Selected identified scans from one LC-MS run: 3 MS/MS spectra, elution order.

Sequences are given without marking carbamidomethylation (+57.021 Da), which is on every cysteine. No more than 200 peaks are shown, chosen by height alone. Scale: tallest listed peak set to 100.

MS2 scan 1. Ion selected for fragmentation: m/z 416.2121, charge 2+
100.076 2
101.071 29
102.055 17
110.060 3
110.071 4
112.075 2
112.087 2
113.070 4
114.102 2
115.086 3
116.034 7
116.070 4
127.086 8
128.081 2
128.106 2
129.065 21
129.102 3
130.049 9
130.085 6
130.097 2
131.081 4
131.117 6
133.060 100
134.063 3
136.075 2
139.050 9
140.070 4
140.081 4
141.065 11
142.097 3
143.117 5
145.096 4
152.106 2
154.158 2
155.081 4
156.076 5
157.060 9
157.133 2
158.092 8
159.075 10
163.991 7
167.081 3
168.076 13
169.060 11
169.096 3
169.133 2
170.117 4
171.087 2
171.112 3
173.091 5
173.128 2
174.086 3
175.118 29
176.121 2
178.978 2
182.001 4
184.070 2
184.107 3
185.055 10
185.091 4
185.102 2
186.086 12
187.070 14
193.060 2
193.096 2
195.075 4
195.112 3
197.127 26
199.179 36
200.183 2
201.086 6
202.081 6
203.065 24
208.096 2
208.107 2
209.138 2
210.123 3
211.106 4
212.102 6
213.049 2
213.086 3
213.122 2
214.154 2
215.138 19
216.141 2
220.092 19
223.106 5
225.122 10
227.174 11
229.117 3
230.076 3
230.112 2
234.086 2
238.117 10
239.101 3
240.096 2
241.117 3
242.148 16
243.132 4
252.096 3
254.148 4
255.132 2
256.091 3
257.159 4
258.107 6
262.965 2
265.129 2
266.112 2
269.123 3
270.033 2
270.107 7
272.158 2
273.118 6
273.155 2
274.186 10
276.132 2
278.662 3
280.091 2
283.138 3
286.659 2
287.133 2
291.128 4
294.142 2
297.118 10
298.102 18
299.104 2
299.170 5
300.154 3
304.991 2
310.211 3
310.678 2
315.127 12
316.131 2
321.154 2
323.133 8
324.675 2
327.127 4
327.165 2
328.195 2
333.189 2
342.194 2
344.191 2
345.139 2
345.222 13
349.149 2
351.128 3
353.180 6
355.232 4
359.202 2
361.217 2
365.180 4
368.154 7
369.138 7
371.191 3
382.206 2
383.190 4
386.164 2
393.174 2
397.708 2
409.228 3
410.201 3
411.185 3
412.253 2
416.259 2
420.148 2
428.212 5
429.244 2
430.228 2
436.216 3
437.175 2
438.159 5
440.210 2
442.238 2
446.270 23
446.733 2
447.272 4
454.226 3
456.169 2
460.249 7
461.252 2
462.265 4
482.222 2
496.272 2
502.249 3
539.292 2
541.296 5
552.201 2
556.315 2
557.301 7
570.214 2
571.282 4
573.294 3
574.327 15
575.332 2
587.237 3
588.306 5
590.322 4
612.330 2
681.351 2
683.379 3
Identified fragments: 133.060 y1 +N, 220.092 y2 +S, 291.128 y3 +A, 227.174 b2 +IL, 355.232 b3 +Q, 412.253 b4 +G, 541.296 b5 +E, 612.330 b6 +A, 116.034 y1-NH3, 202.081 y2-H2O, 203.065 y2-NH3, 273.118 y3-H2O, 587.237 y6-H2O, 681.351 b7-H2O, 199.179 a2, 240.096 int GEA-H2O, 258.107 int GEA, 297.118 int QGE-H2O, 299.170 int LQG, 315.127 int QGE, 345.139 int GEAS, 386.164 int QGEA, 428.212 int LQGE, 101.071 imm. Q, 102.055 imm. E, 134.063 y1 iso1, 200.183 a2 iso1, 316.131 int QGE iso1
Sequence: ILQGEASN (fairly confident)
Chemical formula: C34H58N10O14
Monoisotopic mass: 830.4134 Da
Cleavages seen: 6 of 7
Protein: Bm5121 (Bm5121, A0A0I9N4X4)
Observed mass: 830.410 Da

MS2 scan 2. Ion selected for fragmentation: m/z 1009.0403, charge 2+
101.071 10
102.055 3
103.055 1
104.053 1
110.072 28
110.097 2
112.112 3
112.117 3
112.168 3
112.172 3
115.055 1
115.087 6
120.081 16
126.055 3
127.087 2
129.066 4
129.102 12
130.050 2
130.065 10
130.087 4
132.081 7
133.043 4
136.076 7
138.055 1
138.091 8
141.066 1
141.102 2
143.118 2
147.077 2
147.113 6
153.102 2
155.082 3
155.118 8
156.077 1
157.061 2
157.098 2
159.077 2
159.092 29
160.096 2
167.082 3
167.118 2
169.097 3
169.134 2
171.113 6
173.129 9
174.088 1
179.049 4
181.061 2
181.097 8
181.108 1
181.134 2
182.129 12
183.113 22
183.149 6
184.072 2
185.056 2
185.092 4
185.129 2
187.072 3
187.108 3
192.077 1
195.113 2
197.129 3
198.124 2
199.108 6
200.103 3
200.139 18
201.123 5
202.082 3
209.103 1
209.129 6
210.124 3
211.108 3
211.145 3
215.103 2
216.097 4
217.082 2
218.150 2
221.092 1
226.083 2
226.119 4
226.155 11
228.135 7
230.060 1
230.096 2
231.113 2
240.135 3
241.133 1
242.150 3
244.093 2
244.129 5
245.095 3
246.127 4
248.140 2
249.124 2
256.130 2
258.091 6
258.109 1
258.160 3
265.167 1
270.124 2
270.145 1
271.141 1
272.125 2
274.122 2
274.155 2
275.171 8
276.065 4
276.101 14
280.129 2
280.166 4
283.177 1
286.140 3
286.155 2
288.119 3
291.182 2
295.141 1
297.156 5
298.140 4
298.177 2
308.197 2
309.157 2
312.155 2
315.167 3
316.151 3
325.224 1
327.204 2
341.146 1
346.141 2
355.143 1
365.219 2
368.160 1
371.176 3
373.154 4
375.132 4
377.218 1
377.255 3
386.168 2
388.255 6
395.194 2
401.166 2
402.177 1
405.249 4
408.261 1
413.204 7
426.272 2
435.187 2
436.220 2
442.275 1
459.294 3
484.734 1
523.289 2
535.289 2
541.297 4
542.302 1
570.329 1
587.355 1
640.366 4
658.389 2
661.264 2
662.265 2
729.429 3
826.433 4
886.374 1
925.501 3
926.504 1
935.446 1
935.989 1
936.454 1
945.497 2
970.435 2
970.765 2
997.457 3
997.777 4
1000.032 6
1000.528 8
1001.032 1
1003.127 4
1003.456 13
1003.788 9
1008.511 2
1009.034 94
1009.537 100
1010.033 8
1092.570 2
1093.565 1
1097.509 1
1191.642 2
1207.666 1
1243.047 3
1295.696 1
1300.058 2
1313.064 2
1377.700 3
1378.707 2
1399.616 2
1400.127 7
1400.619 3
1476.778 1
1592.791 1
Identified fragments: 147.113 y1 +K, 218.150 y2 +A, 275.171 y3 +G, 388.255 y4 +L, 459.294 y5 +A, 587.355 y6 +Q, 658.389 y7 +A, 729.429 y8 +A, 945.497 y10 +TD, 1092.570 y11 +F, 1191.642 y12 +V, 1377.700 y14 +GE, 1476.778 y15 +V, 226.155 b2 +KP, 327.204 b3 +T, 426.272 b4 +V, 541.297 b5 +D, 640.366 b6 +V, 826.433 b8 +GE, 925.501 b9 +V, 935.989 b19++, 129.102 y1-H2O, 130.087 y1-NH3, 200.139 y2-H2O, 201.123 y2-NH3, 570.329 y6-NH3, 209.129 b2-NH3, 408.261 b4-H2O, 523.289 b5-H2O, 1000.032 precursor-H2O++, 1009.034 precursor++, 101.071 imm. Q, 102.055 imm. E, 120.081 imm. F, 542.302 b5 iso1, 926.504 b9 iso1, 1000.528 precursor-H2O++ iso1, 1001.032 precursor-H2O++ iso2, 1009.537 precursor++ iso1, 1010.033 precursor++ iso2, 1093.565 y11 iso1, 1378.707 y14 iso1
Sequence: KPTVDVGEVFTDAAQALGAK (fairly confident)
Chemical formula: C89H145N23O30
Monoisotopic mass: 2016.0528 Da
Cleavages seen: 16 of 19
Observed mass: 2016.066 Da

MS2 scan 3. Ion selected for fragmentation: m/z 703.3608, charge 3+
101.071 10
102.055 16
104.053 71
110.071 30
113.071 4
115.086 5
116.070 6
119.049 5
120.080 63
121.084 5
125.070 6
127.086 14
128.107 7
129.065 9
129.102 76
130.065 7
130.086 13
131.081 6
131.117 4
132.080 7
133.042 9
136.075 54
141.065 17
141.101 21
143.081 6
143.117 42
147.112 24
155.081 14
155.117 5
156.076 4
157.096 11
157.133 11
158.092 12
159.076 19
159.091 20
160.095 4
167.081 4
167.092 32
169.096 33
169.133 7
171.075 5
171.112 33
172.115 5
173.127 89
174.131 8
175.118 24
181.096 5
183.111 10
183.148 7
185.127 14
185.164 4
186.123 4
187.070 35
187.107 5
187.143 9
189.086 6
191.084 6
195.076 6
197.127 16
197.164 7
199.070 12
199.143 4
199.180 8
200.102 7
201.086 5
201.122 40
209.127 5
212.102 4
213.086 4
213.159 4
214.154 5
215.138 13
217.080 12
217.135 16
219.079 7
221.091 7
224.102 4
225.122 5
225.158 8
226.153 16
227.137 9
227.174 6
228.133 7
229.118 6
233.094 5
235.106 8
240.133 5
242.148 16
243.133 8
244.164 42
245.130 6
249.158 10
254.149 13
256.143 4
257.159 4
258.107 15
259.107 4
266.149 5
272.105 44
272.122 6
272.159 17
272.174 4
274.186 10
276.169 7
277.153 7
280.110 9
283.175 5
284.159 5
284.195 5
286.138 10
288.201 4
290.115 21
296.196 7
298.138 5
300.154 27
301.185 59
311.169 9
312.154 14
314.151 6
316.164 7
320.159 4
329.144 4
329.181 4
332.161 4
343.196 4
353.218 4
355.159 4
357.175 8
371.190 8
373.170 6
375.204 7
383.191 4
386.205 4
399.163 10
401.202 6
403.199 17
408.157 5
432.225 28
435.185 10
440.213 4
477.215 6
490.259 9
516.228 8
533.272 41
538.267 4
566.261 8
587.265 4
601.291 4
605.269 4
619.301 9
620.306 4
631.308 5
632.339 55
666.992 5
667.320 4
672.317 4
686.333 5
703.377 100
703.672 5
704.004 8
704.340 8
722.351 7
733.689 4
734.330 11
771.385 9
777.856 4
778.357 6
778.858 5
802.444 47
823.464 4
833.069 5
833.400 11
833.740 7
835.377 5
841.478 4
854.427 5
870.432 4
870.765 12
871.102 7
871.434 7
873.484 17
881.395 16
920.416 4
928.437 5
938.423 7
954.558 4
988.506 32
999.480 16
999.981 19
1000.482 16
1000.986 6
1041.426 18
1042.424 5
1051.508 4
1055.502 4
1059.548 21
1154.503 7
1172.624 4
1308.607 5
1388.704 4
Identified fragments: 175.118 y1 +R, 274.186 y2 +V, 490.259 y4 +SE, 619.301 y5 +E, 734.330 y6 +D, 881.395 y7 +F, 1041.426 y8 +C, 1154.503 y9 +L, 171.112 b2 +GI, 284.195 b3 +L, 841.478 b9, 954.558 b10 +L, 158.092 y1-NH3, 257.159 y2-NH3, 386.205 y3-NH3, 601.291 y5-H2O, 823.464 b9-H2O, 143.117 a2, 101.071 imm. Q, 102.055 imm. E, 120.080 imm. F, 133.042 imm. C(cam), 121.084 imm. F iso1, 172.115 b2 iso1, 620.306 y5 iso1, 1042.424 y8 iso1
Sequence: GILQGTSALLLCFDESEVR (fairly confident)
Chemical formula: C91H150N24O31S
Monoisotopic mass: 2107.0620 Da
Cleavages seen: 11 of 18
Protein: Vinculin (Bma-deb-1, A0A0K0JS71)
Observed mass: 2107.061 Da

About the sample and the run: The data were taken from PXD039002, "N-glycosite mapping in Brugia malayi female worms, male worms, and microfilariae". This sample is of Brugia malayi origin. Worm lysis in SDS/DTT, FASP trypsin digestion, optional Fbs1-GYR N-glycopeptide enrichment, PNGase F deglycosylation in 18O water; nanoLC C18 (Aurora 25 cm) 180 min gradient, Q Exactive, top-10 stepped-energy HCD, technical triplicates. The enzyme used for digestion was trypsin. Instrument used: Q Exactive. Fragmentation used: HCD.